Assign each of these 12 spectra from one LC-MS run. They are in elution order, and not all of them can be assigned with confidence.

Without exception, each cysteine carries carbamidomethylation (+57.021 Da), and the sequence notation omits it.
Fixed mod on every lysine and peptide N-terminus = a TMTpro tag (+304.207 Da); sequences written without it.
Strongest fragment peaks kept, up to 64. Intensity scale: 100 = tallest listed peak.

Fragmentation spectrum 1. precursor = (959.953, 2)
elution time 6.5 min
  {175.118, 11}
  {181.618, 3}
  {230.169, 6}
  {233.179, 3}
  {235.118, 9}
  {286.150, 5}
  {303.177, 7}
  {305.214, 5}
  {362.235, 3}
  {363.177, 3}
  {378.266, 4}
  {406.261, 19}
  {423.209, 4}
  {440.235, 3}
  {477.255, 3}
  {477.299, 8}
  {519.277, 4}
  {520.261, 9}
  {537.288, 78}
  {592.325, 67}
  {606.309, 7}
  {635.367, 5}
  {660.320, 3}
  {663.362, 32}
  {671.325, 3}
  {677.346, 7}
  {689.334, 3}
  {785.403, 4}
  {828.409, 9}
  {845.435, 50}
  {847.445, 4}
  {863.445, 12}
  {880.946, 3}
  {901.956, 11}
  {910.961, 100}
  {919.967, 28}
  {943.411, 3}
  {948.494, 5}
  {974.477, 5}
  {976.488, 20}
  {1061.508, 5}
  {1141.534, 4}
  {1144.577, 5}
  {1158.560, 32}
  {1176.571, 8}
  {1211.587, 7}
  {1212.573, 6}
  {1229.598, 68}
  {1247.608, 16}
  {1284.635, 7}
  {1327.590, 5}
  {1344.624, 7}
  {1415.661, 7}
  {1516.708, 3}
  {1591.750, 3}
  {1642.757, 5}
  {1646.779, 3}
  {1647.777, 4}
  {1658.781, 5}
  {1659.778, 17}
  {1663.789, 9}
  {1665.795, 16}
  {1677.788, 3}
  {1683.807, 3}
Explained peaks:
ion	m/z
y1	175.118
int PH	235.118
y2-NH3	286.150
y2	303.177
cleaved tag	305.214
int PHQ	363.177
a1	378.266
b1	406.261
y3-NH3	423.209
y3	440.235
b2	477.299
y4-H2O	519.277
y4-NH3	520.261
y4	537.288
b3	592.325
y5-H3PO4	606.309
a4	635.367
b4	663.362
y6-H3PO4	677.346
y8-H3PO4	845.435
b6	847.445
precursor-H3PO4++	910.961
y8	943.411
a7	948.494
y9-H3PO4	974.477
b7	976.488
y10-H3PO4	1061.508
b9	1144.577
y11-H3PO4	1158.560
y12-H3PO4	1229.598
b11-H3PO4	1284.635
y13-H3PO4	1344.624
y14-H3PO4	1415.661
Shortlist:
1. TADAPSEPAAS(ph)PHQR | 0.99

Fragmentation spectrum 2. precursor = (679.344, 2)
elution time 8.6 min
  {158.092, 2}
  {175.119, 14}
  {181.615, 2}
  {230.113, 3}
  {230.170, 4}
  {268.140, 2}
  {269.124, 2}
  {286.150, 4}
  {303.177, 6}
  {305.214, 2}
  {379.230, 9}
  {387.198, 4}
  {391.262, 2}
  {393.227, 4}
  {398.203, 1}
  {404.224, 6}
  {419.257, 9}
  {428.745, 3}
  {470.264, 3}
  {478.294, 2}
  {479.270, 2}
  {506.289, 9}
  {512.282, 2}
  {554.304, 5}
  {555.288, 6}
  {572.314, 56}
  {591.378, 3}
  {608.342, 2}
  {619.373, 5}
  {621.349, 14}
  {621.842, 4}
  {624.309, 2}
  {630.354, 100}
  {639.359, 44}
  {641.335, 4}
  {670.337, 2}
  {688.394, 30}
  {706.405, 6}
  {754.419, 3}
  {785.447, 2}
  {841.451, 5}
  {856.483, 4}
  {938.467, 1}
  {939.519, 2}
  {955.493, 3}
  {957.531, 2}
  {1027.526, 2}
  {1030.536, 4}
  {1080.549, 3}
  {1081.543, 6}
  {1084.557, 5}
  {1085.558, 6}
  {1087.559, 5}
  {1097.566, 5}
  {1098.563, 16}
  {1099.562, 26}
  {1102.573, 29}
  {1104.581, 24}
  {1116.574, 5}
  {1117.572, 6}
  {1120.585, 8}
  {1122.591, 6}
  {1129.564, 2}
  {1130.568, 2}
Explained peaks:
ion	m/z
y1-NH3	158.092
y1	175.119
int TQ	230.113
y2-NH3	286.150
y2	303.177
cleaved tag	305.214
y3-NH3	387.198
a1	391.262
int PATQ	398.203
y3	404.224
b1	419.257
a2	478.294
b2	506.289
y5-H2O	554.304
y5-NH3	555.288
y5	572.314
a3	591.378
b3	619.373
precursor-H3PO4++	630.354
y6-H3PO4	641.335
precursor-H2O++	670.337
b4-H3PO4	688.394
y7-H3PO4	754.419
b5-H3PO4	785.447
y8-H3PO4	841.451
b6-H3PO4	856.483
b7-H3PO4	957.531
Shortlist:
1. NSLS(ph)PATQR | 0.99

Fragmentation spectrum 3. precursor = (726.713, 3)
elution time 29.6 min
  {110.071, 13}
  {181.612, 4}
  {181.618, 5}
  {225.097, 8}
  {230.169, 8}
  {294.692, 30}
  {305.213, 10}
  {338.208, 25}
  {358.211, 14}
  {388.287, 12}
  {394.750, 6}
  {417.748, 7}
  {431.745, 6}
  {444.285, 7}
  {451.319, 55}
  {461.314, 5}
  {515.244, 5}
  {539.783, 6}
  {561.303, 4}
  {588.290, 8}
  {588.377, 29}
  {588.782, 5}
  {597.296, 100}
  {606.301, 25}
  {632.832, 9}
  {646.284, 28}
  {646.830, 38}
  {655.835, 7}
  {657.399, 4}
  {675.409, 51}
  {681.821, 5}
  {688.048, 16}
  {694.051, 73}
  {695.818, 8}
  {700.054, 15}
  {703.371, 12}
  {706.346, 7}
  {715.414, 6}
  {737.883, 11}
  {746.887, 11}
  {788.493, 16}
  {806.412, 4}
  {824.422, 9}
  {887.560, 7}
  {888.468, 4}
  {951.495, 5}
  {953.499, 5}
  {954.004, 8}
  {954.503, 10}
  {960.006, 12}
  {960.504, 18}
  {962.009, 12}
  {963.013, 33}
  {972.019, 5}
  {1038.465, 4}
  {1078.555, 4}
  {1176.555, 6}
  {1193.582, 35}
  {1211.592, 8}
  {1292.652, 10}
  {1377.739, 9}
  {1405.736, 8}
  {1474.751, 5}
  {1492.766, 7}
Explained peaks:
ion	m/z
immonium H	110.071
int SH	225.097
y2++	294.692
cleaved tag	305.213
y3++	338.208
b4-H3PO4++	358.211
y4++	394.750
b5-H3PO4++	431.745
y5++	444.285
y1	451.319
b1	461.314
b6-H2O++	515.244
b7-H3PO4++	539.783
y2	588.377
b8-H3PO4++	597.296
b8++	646.284
b9-H3PO4++	646.830
y3-H2O	657.399
y3	675.409
precursor-H3PO4+++	694.051
b9++	695.818
b10-H3PO4++	703.371
b4-H3PO4	715.414
b11-H3PO4++	746.887
y4	788.493
y5	887.560
b7-H3PO4	1078.555
b8-H3PO4	1193.582
b9-H3PO4	1292.652
b10-H3PO4	1405.736
b11-H3PO4	1492.766
Shortlist:
1. RQGS(ph)FSEDVISHK | 0.99

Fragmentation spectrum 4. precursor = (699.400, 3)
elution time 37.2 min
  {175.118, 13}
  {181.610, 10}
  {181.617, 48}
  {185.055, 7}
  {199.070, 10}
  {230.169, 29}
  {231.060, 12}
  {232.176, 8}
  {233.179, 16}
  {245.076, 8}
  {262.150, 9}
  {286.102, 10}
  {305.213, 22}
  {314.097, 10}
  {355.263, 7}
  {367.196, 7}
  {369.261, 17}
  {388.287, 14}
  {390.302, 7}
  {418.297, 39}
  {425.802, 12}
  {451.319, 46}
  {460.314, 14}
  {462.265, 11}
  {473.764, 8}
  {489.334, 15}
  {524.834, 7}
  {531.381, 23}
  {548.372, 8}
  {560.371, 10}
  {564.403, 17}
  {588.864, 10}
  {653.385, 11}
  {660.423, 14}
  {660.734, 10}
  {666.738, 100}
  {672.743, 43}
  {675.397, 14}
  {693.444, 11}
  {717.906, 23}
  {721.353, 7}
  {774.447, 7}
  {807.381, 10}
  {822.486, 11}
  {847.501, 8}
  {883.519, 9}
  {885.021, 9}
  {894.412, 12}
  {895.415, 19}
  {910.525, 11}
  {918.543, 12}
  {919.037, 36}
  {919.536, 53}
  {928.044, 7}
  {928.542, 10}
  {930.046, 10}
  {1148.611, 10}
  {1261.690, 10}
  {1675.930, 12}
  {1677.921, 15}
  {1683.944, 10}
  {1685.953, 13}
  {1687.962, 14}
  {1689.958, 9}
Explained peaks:
ion	m/z
cleaved tag	305.213
b1++	369.261
b2++	425.802
y1	451.319
b3-H3PO4++	460.314
b4-H3PO4++	524.834
y2	564.403
b5-H3PO4++	588.864
b6-H3PO4++	653.385
precursor-H3PO4+++	666.738
y3	693.444
b7-H3PO4++	717.906
b8-H3PO4++	774.447
y4	822.486
y7-H3PO4	1148.611
y8-H3PO4	1261.690
Shortlist:
1. KLS(ph)EQEELK | 0.99

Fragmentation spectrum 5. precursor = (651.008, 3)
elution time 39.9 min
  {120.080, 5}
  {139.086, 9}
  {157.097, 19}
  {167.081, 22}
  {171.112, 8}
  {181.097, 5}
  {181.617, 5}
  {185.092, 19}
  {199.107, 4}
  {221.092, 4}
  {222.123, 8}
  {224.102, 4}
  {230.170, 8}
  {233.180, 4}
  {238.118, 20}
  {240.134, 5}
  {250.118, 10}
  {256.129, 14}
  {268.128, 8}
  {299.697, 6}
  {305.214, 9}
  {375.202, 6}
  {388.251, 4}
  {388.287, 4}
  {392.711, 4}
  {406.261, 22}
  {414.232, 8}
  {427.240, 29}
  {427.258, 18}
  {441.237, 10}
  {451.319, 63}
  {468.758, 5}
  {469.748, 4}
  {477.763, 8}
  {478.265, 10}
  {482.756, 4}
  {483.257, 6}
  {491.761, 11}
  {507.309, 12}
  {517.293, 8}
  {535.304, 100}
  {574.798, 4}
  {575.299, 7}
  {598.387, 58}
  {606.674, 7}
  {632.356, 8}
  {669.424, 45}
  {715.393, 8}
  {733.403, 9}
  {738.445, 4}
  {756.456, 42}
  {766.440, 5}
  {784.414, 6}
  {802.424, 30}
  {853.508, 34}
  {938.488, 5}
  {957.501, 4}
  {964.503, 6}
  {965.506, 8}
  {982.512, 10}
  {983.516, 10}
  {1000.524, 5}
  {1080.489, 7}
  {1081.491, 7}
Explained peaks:
ion	m/z
immonium F	120.080
int PS-CO	157.097
int PS-H2O	167.081
int PT-CO	171.112
int PT-H2O	181.097
int PS	185.092
int PT	199.107
int PSA-H2O	238.118
int PSA	256.129
y2++	299.697
cleaved tag	305.214
b1	406.261
y5++	427.258
y1	451.319
a2	507.309
b2-H2O	517.293
b2	535.304
y2	598.387
b3	632.356
y3	669.424
b4-H2O	715.393
b4	733.403
y4-H2O	738.445
y4	756.456
b5-H3PO4	802.424
y5	853.508
b7-H3PO4	1000.524
b7-H2O	1080.489
b7-H2O M+1	1081.491
Shortlist:
1. TEPTS(ph)PTPSAFK | 0.98

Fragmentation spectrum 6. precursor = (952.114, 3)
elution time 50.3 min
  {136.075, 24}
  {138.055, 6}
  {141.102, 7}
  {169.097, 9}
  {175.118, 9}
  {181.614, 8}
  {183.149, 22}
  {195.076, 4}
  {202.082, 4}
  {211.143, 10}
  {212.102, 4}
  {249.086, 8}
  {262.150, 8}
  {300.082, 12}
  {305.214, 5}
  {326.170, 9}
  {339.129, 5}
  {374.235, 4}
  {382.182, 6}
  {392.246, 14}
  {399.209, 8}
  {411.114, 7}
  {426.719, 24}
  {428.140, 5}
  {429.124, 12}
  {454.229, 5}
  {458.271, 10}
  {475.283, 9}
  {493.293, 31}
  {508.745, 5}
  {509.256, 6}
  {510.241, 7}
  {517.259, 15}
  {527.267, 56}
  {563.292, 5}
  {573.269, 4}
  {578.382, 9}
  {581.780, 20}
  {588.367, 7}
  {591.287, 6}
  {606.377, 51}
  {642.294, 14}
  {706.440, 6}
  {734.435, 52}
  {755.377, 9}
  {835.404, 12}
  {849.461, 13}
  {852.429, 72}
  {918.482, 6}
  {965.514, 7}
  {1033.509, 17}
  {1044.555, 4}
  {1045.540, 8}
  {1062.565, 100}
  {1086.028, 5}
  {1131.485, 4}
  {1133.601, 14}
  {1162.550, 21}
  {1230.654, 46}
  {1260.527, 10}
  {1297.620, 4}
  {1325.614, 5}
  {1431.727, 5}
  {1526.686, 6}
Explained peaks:
ion	m/z
immonium Y	136.075
int PA-CO	141.102
int PA	169.097
y1	175.118
int PL-CO	183.149
int SN	202.082
int PL	211.143
int NP	212.102
y2	262.150
cleaved tag	305.214
int PLD	326.170
y3-NH3	382.182
b1	392.246
y3	399.209
y7++	426.719
int PLDQ	454.229
b2-H2O	475.283
b2	493.293
y4-H2O	509.256
y4-NH3	510.241
y4	527.267
a3	578.382
b3-H2O	588.367
int PLDQH	591.287
b3	606.377
y5	642.294
a4	706.440
b4	734.435
y6	755.377
y7-NH3	835.404
b5	849.461
y7	852.429
b6-H3PO4	918.482
y8	965.514
b7-H3PO4	1033.509
y9-H2O	1044.555
y9-NH3	1045.540
y9	1062.565
b7	1131.485
y10	1133.601
b8-H3PO4	1162.550
y11	1230.654
b8	1260.527
b9-H3PO4	1325.614
y13	1431.727
b11-H3PO4	1526.686
Shortlist:
1. STLQDS(ph)DEYSNPAPLPLDQHSR | 0.99

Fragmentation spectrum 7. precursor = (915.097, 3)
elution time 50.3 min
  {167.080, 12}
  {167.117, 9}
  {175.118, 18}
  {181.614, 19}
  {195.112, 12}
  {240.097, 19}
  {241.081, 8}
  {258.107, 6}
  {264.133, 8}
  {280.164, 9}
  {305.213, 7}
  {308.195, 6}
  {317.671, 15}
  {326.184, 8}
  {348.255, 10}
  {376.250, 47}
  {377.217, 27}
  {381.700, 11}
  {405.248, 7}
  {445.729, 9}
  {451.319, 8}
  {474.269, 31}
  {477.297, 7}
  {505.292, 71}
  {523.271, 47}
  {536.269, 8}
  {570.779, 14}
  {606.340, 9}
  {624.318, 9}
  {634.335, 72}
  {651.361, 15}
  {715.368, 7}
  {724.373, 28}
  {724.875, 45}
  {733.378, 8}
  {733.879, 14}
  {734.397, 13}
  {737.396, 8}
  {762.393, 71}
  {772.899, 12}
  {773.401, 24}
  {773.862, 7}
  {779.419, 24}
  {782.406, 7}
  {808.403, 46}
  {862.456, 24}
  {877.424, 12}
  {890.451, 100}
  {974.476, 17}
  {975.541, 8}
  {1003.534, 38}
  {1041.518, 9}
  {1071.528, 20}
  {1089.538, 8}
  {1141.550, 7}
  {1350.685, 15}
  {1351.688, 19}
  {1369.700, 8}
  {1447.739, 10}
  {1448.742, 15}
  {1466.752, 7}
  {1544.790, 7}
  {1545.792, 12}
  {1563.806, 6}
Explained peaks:
ion	m/z
int PP-CO	167.117
y1	175.118
int PP	195.112
int EQ-H2O	240.097
int EQ	258.107
cleaved tag	305.213
int LPP	308.195
a1	348.255
b1	376.250
int LPPP	405.248
a2	477.297
b2	505.292
y4	523.271
y10-H3PO4++	536.269
a3	606.340
y5	624.318
b3	634.335
a4	734.397
b4	762.393
y7	808.403
a5	862.456
y8-H3PO4	877.424
b5	890.451
y9-H3PO4	974.476
a6	975.541
b6	1003.534
y10-H3PO4	1071.528
Shortlist:
1. AEEQQLPPPLS(ph)PPS(ph)PSTPNHR | 0.99

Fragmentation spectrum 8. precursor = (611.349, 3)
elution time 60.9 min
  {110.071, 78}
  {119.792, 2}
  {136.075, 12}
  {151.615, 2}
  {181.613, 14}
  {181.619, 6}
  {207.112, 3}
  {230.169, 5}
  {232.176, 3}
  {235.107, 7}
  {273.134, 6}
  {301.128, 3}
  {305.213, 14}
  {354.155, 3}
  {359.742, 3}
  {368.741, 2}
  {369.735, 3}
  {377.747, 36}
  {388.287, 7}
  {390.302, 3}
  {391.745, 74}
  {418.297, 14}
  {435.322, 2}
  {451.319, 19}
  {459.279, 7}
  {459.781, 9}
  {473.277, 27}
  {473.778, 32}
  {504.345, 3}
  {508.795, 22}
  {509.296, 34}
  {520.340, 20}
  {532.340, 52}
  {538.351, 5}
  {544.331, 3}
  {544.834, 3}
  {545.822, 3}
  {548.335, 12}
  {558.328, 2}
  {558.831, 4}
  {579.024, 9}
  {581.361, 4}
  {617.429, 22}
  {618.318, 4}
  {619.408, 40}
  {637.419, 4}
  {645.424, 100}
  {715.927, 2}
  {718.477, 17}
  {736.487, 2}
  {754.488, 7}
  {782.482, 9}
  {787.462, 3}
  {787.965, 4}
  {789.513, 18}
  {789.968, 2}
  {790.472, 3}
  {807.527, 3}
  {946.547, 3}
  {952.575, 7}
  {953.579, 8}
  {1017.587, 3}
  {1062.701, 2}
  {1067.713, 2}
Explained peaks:
ion	m/z
immonium H	110.071
immonium Y	136.075
int YA-CO	207.112
int YA	235.107
int HY-CO	273.134
int HY	301.128
cleaved tag	305.213
y4-H3PO4++	359.742
a1	390.302
b4++	391.745
b1	418.297
y1	451.319
b5++	473.277
a2	504.345
b6++	508.795
y2-H3PO4	520.340
b2	532.340
b7++	558.328
a3	617.429
y2	618.318
y3-H3PO4	619.408
b3	645.424
y4-H3PO4	718.477
a4	754.488
b4	782.482
y5-H3PO4	789.513
y6-H3PO4	952.575
y6-H3PO4 M+1	953.579
Shortlist:
1. LNLHYAVVS(ph)K | 0.99

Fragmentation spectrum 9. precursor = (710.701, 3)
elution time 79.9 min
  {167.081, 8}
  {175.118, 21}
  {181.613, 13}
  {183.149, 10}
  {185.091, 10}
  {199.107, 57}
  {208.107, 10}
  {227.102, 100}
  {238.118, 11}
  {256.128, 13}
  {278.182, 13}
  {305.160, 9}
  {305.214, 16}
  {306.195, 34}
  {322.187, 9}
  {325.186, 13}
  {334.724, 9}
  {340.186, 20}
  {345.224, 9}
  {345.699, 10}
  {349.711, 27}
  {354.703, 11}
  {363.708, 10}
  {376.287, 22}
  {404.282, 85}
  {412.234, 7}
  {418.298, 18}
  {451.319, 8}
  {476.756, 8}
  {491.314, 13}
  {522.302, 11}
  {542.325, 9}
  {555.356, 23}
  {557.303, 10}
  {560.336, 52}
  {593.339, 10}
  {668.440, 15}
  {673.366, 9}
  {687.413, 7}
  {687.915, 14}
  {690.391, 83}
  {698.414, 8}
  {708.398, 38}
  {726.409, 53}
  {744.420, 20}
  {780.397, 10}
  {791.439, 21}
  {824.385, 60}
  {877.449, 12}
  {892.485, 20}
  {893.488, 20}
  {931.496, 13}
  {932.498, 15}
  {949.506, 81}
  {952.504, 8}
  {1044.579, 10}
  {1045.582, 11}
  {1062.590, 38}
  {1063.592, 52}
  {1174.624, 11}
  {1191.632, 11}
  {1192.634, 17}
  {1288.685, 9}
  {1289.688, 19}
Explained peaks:
ion	m/z
int PS-H2O	167.081
y1	175.118
int PS	185.091
int TP	199.107
int PE	227.102
int PAS-H2O	238.118
int PAS	256.128
y2-NH3	305.160
cleaved tag	305.214
y2	322.187
int PEL	340.186
y6++	345.699
a1	376.287
b1	404.282
b2	491.314
y4	522.302
b3-H3PO4	560.336
y5	593.339
y6-NH3	673.366
y6	690.391
b5-H3PO4	744.420
y7	791.439
b5-H2O	824.385
y8	892.485
y8 M+1	893.488
y9-H2O	931.496
y9-H2O M+1	932.498
y9	949.506
y10-H2O	1044.579
y10-H2O M+1	1045.582
y10	1062.590
y11	1191.632
y12	1288.685
Shortlist:
1. VSS(ph)PSPELGTTPASIFR | 0.95

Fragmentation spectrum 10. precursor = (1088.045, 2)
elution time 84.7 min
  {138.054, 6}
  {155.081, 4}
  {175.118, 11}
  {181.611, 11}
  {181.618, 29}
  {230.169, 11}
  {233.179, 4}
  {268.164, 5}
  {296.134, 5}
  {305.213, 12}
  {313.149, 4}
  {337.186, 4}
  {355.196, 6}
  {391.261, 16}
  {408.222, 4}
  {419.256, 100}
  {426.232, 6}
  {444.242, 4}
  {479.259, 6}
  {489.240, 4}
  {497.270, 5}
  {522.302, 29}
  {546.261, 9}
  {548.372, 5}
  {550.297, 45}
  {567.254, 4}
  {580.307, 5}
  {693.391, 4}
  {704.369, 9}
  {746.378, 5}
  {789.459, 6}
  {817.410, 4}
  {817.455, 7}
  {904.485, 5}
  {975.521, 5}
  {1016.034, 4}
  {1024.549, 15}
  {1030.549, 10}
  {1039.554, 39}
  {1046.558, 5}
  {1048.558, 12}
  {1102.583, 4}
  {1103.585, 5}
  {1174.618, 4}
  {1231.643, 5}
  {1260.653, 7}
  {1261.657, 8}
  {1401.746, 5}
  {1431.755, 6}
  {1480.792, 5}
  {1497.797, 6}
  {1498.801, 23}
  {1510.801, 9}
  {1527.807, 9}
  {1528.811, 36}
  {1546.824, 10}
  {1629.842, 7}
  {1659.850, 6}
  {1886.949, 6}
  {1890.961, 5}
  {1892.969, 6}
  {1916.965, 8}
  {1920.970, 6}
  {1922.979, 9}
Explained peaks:
ion	m/z
int PG	155.081
y1	175.118
int PGL	268.164
cleaved tag	305.213
int PGLS	355.196
a1	391.261
b1	419.256
int PGLSA	426.232
y5-H3PO4	489.240
int PGLSAA	497.270
a2	522.302
y6-H3PO4	546.261
b2	550.297
b4	704.369
y8-H3PO4	746.378
a5	789.459
y9-H3PO4	817.410
b5	817.455
b6	904.485
b7	975.521
b8	1046.558
y12-H3PO4	1102.583
y12-H3PO4 M+1	1103.585
y14-H3PO4	1260.653
y14-H3PO4 M+1	1261.657
y17-H3PO4	1527.807
Shortlist:
1. NMPGLSAATLASLGGTSS(ph)R | 0.40
2. NMPGLSAATLASLGGTS(ph)SR | 0.35
3. NMPGLSAATLASLGGT(ph)SSR | 0.20

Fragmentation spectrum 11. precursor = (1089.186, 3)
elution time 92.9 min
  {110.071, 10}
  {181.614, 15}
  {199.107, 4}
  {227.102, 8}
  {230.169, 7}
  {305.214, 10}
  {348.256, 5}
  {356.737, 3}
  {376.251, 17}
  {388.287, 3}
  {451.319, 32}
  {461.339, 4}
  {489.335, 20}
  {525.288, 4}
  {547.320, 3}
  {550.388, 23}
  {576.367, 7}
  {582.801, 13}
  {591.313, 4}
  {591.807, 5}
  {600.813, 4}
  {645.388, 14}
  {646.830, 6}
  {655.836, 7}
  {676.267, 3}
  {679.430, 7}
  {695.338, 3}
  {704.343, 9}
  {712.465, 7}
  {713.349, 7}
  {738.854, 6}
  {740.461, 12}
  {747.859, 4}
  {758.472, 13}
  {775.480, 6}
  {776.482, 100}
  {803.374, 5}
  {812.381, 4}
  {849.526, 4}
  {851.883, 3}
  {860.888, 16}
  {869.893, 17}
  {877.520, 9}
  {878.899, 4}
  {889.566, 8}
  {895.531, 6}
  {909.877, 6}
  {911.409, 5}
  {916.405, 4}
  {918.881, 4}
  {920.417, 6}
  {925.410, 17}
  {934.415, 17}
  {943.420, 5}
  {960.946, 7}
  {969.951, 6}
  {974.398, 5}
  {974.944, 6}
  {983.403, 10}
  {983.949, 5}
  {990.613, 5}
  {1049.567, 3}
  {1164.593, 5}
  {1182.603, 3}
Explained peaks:
ion	m/z
immonium H	110.071
int PE-CO	199.107
int PE	227.102
cleaved tag	305.214
a1	348.256
b1	376.251
y1	451.319
a2	461.339
b2	489.335
y2	550.388
b3	576.367
b9-H3PO4++	591.807
b4-H3PO4	645.388
b10-H3PO4++	655.836
y3	679.430
b11-H3PO4++	713.349
b5-H3PO4	758.472
y4	776.482
y5	889.566
b6-H3PO4	895.531
b14-H3PO4++	918.881
b15-H3PO4++	983.403
y6	990.613
b9-H3PO4	1182.603
Shortlist:
1. ALSS(ph)LHGDDQDS(ph)EDEVLTIPEVK | 0.95

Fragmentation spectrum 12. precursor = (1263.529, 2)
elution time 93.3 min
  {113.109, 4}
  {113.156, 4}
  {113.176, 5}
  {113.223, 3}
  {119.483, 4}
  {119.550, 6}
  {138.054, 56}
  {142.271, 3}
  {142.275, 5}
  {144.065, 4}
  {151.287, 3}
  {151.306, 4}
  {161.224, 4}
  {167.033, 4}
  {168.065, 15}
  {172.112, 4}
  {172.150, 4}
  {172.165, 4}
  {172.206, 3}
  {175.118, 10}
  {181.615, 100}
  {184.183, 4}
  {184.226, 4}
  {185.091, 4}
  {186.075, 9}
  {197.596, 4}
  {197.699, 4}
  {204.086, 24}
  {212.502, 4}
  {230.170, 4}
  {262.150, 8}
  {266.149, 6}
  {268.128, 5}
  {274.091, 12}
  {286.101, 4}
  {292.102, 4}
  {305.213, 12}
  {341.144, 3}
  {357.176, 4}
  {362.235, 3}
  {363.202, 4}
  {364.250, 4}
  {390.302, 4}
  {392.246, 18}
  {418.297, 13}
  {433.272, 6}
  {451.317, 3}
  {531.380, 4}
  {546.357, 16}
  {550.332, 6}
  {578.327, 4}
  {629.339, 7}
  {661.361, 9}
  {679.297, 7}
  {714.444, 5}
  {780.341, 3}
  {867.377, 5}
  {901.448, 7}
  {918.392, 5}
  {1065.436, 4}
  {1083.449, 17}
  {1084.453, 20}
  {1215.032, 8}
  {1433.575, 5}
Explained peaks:
ion	m/z
y1	175.118
y2	262.150
cleaved tag	305.213
a1	364.250
b1	392.246
a2	550.332
b2	578.327
b3-H3PO4	661.361
y7	679.297
y8	780.341
y9	867.377
y11-H2O	1065.436
y11	1083.449
y11 M+1	1084.453
Shortlist:
1. SWT(ph)FGMFSDSESTGGSSESR | 0.55
2. SWTFGMFS(ph)DSESTGGSSESR | 0.35

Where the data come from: The analysed material came from Homo sapiens. Recorded for this sample: strain: RPE1; material: cells; tmt mix: wild type and Cdh1 mutant, barasertib and untreated. For digestion, trypsin was used. Spectra from Orbitrap Eclipse, fragmentation method HCD.